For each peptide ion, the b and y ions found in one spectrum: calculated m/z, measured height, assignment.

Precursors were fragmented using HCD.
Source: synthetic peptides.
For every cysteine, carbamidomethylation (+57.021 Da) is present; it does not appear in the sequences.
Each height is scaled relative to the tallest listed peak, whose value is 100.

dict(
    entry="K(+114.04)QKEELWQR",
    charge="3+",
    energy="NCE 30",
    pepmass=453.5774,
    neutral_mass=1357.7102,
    peak_mz=[175.119,245.132,301.674,303.178,314.674,371.204,379.196,435.738,489.257,494.764,499.299,558.793,602.341,628.341,731.383,757.384,860.426,870.468,988.521,1116.580],
    intensity=[11,9,5,35,1,4,5,2,100,13,2,4,33,4,15,11,9,4,8,2],
    annotation=["y1","y3^2+","y4^2+","y2","b4^2+","b2","b5^2+","b6^2+","y3","y7^2+","b3","y8^2+","y4","b4","y5","b5","y6","b6","y7","y8"]
)

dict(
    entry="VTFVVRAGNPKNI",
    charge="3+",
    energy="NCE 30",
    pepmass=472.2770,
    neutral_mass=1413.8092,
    peak_mz=[132.102,201.123,246.145,348.192,374.240,415.748,435.251,471.293,484.785,534.320,585.336,607.854,642.357,658.378,713.394,869.495,968.564,1067.632],
    intensity=[6,61,27,6,4,10,4,24,26,45,10,100,2,68,3,4,6,3],
    annotation=["y1","b2","y2","b3","y3","b8^2+","y8^2+","y4","y9^2+","y10^2+","y5","y11^2+","y6","y12^2+","y7","y8","y9","y10"]
)

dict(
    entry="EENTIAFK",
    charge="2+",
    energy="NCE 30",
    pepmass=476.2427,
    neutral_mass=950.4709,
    peak_mz=[147.113,259.092,294.181,365.218,478.302,579.350,693.393,822.436],
    intensity=[44,8,56,100,37,25,40,6],
    annotation=["y1","b2","y2","y3","y4","y5","y6","y7"]
)

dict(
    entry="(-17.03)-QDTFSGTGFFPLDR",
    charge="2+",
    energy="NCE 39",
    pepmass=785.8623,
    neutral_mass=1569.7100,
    peak_mz=[175.119,227.066,290.146,328.114,403.230,475.182,500.283,562.214,619.236,647.351,720.284,794.420,851.441,952.489,1009.510,1096.542],
    intensity=[69,3,10,20,4,12,100,13,1,43,2,16,43,15,32,32],
    annotation=["y1","b2","y2","b3","y3","b4","y4","b5","b6","y5","b7","y6","y7","y8","y9","y10"]
)

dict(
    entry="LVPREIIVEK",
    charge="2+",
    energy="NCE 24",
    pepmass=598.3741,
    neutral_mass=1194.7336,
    peak_mz=[147.113,276.155,354.724,375.224,411.266,460.800,488.308,595.356,601.392,708.440,821.524,920.593,1049.635],
    intensity=[46,56,12,41,30,23,10,28,14,65,100,92,75],
    annotation=["y1","y2","b6^2+","y3","b7^2+","b8^2+","y4","b5","y5","b6","b7","b8","b9"]
)

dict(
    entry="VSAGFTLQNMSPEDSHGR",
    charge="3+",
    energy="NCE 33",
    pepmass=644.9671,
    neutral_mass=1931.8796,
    peak_mz=[175.119,187.108,232.140,258.145,286.133,315.166,369.199,399.180,442.696,456.231,462.235,508.217,563.282,565.238,571.258,629.267,676.366,685.810,700.301,736.333,797.354,809.868,838.378,873.897,884.386,917.413,1015.426,1129.469,1257.528,1370.612,1471.659],
    intensity=[8,27,13,3,2,5,7,31,13,31,3,1,3,4,19,8,2,9,9,11,100,2,9,7,58,9,20,29,12,5,2],
    annotation=["y1","b2","y2","b3","y5^2+","b4","y3","y7^2+","y8^2+","y4","b5","y9^2+","b6","y10^2+","y5","y11^2+","b7","y12^2+","y6","y13^2+","y7","y14^2+","y15^2+","y16^2+","y8","y17^2+","y9","y10","y11","y12","y13"]
)

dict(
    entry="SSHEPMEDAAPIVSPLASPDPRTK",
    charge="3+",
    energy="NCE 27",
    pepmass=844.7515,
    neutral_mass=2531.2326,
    peak_mz=[147.113,312.130,400.717,441.173,492.690,501.314,528.209,541.304,576.735,584.820,633.277,682.811,713.394,726.327,739.422,800.426,810.459,866.914,871.463,984.373,1046.541,1055.410,1081.600,1111.062,1168.632,1265.547,1267.700,1364.615,1451.647,1477.837],
    intensity=[5,7,5,29,11,100,22,37,37,24,14,6,19,8,17,24,4,5,22,13,49,72,64,6,42,19,17,12,15,16],
    annotation=["y1","b3","y7^2+","b4","b9^2+","y4","b10^2+","y10^2+","b11^2+","y11^2+","b12^2+","b13^2+","y6","b14^2+","y14^2+","y7","y16^2+","b17^2+","y8","b9","y20^2+","b10","y10","y21^2+","y11","b12","y12","b13","b14","y14"]
)

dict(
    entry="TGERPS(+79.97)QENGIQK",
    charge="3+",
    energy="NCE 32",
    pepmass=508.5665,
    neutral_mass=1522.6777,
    peak_mz=[147.113,159.076,222.614,275.171,288.119,388.255,444.220,445.277,559.320,618.790,683.312,688.362,711.822,1136.437],
    intensity=[78,69,13,54,7,9,62,77,45,13,21,29,100,12],
    annotation=["y1","b2","b4^2+","y2","b3","y3","b4","y4","y5","y10^2+","y11^2+","y6","y12^2+","b10"]
)

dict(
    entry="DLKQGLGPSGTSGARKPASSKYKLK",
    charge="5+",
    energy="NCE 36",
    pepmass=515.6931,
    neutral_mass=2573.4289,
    peak_mz=[147.113,229.118,243.140,260.197,271.650,328.192,356.703,357.213,383.745,388.292,427.261,477.256,507.635,511.306,541.318,542.293,551.355,560.325,589.336,621.686,640.694,655.377,678.388,688.922,697.395,712.399,717.433,760.949,766.482,811.473,820.475,839.984,853.514,883.500,960.537,1021.604],
    intensity=[65,25,4,33,4,4,4,6,2,12,23,2,12,13,21,56,19,58,100,40,29,8,2,4,6,13,23,42,4,19,4,27,4,35,4,4],
    annotation=["y1","b2","b4^2+","y2","b5^2+","b6^2+","b7^2+","b3","y6^2+","y3","y7^2+","b10^2+","y14^3+","y9^2+","y15^3+","b5","y4","y16^3+","y17^3+","y18^3+","y19^3+","b6","y20^3+","y12^2+","y21^3+","b7","y13^2+","y14^2+","y6","y15^2+","y24^3+","y16^2+","y7","y17^2+","y19^2+","y9"]
)

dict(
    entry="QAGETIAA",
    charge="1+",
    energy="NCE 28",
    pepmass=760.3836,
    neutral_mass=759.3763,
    peak_mz=[200.103,257.124,386.167,487.215,600.299,671.336],
    intensity=[51,26,81,89,100,51],
    annotation=["b2","b3","b4","b5","b6","b7"]
)

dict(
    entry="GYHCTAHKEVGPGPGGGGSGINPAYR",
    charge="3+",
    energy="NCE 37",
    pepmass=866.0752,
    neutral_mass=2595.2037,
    peak_mz=[175.119,338.182,358.151,478.214,506.272,518.182,542.735,601.799,619.229,620.315,620.780,630.310,678.836,690.266,707.347,733.399,790.421,827.325,877.453,885.450,934.474,953.980,955.420,991.496,1048.517,1084.463,1105.538,1120.037,1183.531,1188.567,1202.591,1240.553,1259.613,1356.666,1413.687,1512.755,1641.798],
    intensity=[46,19,91,19,89,23,18,82,17,44,6,20,48,38,12,10,35,29,38,13,36,13,17,52,72,15,98,12,19,10,100,19,82,58,75,17,17],
    annotation=["y1","y2","b3","b8^2+","y4","b4","b9^2+","y13^2+","b5","y5","b11^2+","y14^2+","y15^2+","b6","y16^2+","y6","y7","b7","y8","y19^2+","y9","y20^2+","b8","y10","y11","b9","y12","y23^2+","b10","y24^2+","y13","b11","y14","y15","y16","y17","y18"]
)

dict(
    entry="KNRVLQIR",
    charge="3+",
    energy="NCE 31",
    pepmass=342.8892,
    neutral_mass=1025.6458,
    peak_mz=[175.119,288.203,306.203,392.761,416.262,449.783,529.346,628.414],
    intensity=[24,9,1,7,12,100,8,7],
    annotation=["y1","y2","b5^2+","y6^2+","y3","y7^2+","y4","y5"]
)

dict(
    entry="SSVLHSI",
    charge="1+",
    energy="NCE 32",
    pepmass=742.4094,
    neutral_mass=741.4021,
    peak_mz=[175.071,219.134,274.140,356.193,387.224,469.277,524.283,568.345,611.315,655.377],
    intensity=[3,4,33,100,11,17,56,4,34,1],
    annotation=["b2","y2","b3","y3","b4","y4","b5","y5","b6","y6"]
)